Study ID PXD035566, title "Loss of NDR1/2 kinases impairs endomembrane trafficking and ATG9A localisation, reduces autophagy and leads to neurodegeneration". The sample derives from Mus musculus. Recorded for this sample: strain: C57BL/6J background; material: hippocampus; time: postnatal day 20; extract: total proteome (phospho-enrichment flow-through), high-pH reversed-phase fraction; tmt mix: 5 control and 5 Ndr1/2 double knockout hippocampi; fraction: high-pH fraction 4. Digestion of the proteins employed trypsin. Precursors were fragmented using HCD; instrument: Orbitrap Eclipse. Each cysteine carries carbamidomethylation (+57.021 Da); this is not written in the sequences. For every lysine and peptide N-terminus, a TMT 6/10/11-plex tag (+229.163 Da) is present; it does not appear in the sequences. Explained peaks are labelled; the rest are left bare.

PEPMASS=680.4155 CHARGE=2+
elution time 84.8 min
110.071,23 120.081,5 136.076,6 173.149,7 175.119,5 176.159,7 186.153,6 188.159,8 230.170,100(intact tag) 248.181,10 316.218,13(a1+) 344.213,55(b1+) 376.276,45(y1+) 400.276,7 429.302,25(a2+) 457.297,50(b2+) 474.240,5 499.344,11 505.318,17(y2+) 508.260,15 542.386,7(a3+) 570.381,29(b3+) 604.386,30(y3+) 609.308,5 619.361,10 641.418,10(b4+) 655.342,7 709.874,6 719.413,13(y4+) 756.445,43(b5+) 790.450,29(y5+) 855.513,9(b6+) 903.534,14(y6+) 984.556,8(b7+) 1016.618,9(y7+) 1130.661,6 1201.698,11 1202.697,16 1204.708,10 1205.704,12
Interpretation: NLIADVEK, almost certain, 99%
PTMs: only the fixed ones
Error: -0.8 ppm
Matched intensity: 72%
Bond coverage: 7 of 7
Order not shown by the fragments: none